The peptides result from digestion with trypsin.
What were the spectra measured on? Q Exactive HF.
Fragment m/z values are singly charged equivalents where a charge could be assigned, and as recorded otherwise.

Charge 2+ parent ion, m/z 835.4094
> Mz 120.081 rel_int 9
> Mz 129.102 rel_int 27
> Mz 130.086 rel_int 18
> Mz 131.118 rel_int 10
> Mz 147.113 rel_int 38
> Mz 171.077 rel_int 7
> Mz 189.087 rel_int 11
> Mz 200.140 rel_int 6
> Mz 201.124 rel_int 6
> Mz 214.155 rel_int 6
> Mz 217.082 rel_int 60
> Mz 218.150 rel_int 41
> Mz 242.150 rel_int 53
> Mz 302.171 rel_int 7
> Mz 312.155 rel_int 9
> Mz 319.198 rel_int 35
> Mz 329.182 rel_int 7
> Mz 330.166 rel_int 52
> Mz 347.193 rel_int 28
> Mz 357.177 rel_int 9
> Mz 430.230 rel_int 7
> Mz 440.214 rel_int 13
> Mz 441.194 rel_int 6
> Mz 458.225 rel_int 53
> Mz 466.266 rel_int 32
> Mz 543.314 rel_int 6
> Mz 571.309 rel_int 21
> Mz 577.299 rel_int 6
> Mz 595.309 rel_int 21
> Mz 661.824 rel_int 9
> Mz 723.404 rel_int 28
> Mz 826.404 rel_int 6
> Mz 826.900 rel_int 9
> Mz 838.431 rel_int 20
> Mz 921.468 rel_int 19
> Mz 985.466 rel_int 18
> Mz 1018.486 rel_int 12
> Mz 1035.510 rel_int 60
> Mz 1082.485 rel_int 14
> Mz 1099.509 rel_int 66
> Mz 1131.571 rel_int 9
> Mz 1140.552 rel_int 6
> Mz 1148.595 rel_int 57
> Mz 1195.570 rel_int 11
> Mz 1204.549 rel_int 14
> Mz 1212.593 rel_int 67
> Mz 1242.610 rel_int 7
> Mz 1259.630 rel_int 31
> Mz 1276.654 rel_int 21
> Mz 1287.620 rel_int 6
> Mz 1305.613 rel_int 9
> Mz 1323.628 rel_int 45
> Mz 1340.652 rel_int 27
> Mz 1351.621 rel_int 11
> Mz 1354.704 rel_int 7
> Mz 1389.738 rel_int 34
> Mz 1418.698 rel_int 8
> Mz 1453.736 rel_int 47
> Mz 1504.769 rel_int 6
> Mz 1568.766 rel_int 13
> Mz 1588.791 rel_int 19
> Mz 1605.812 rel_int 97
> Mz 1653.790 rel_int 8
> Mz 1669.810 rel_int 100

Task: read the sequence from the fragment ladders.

Converting the precursor at m/z 835.4094 (2+) to neutral mass gives 1668.804 Da.

y ladder, starting at 19.018 for water plus a proton, read from the C-terminus:
y1 147.113: +128.095 = K
y2 218.150: +71.037 = A
y3 319.198: +101.048 = T
y4 466.266: +147.068 = F
y5 595.309: +129.043 = E
y6 723.404: +128.095 = K
y7 838.431: +115.027 = D
y8 985.466: +147.035 = M(+15.99)
y9 1099.509: +114.043 = N
y10 1212.593: +113.084 = L/I
y11 1340.652: +128.059 = Q
y12 1453.736: +113.084 = L/I
y13 1568.766: +115.030 = D
From the last y ion to the intact peptide (MH+): 101.05 = T

b ladder, starting at 1.007 for a proton, read from the N-terminus:
b2 217.082: +216.075 = tentatively C + L/I, or D + T, or E + S, order unknown
b3 330.166: +113.084 = L/I
b4 458.225: +128.059 = Q
b5 571.309: +113.084 = L/I
b(n) 1204.549: +633.240 = a gap that this step does not resolve
b(n) 1351.621: +147.072 = F
From the last b ion to the whole peptide (MH+, less water): 300.18 = a gap that this step does not resolve

We match the spectrum to TDLQLNM[+15.9949]DKEFTAK, calculated mass 1668.803 Da. These steps cannot tell L from I.

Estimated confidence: very strong, 99%
Annotated peaks: imm F = 120.081, y1-18 = 129.102, y1-17 = 130.086, y1 = 147.113, a2 = 189.087, y2-18 = 200.140, y2-17 = 201.124, int LQ-28 = 214.155, b2 = 217.082, y2 = 218.150, int LQ = 242.150, a3 = 302.171, b3-18 = 312.155, y3 = 319.198, b3 = 330.166, int DLQ = 357.177, a4 = 430.230, b4-18 = 440.214, b4-17 = 441.194, b4 = 458.225, y4 = 466.266, a5 = 543.314, b5 = 571.309, y5-18 = 577.299, y5 = 595.309, y11-18(2+) = 661.824, y6 = 723.404, precursor-18(2+) = 826.404, precursor-17(2+) = 826.900, y7 = 838.431, y8-64 = 921.468, y8 = 985.466, y9-64 = 1035.510, y9-17 = 1082.485, y9 = 1099.509, b10-64 = 1140.552, y10-64 = 1148.595, y10-17 = 1195.570, b10 = 1204.549, y10 = 1212.593, y11-64 = 1276.654, b11-64 = 1287.620, y11-17 = 1323.628, y11 = 1340.652, b11 = 1351.621, y12-64 = 1389.738, y12 = 1453.736, y13-64 = 1504.769, y13 = 1568.766, precursor = 1669.810